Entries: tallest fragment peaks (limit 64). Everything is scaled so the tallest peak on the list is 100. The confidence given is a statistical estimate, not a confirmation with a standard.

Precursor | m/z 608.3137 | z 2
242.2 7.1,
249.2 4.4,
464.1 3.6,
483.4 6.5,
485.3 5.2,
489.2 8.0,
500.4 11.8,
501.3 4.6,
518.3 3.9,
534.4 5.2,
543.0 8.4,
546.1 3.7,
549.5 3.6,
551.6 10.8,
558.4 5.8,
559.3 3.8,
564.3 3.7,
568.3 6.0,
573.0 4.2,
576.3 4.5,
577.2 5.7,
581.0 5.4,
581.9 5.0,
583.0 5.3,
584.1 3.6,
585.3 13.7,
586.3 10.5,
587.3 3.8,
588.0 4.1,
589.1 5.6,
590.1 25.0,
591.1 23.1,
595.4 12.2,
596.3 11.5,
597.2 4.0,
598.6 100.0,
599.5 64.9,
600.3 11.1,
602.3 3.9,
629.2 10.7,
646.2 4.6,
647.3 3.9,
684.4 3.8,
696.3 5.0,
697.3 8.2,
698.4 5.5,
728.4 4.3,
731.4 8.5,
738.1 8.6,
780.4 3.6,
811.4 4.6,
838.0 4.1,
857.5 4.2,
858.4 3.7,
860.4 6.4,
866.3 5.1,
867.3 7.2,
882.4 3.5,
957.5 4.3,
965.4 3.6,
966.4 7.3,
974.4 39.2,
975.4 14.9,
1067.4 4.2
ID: IQNEEIENVK, probability 95%
Modified residues: none
Chemical formula: C51H86N14O20
Calculated mass: 1214.6143 Da
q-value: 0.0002
Order taken from the database: I1-Q2, E7-K10
Assignments:
m/z 974.4: y8
m/z 975.4: y8 isotope
m/z 585.3: y5-NH3
m/z 731.4: y6
m/z 489.2: y4
m/z 242.2: b2
m/z 860.4: y7
m/z 485.3: b4
m/z 957.5: y8-NH3
m/z 602.3: y5

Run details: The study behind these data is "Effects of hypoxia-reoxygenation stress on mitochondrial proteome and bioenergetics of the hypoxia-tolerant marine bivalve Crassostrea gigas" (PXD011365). Sample: Magallana gigas. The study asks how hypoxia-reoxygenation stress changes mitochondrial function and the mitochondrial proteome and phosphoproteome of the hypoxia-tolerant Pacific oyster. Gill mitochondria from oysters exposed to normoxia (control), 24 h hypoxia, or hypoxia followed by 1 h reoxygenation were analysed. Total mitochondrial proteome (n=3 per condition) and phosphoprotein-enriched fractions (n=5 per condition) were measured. Recorded for this sample: material: gill mitochondria; extract: phosphoprotein-enriched mitochondrial proteins. The protein sample was treated with trypsin for digestion. Fragment tolerance: 0.5 m/z.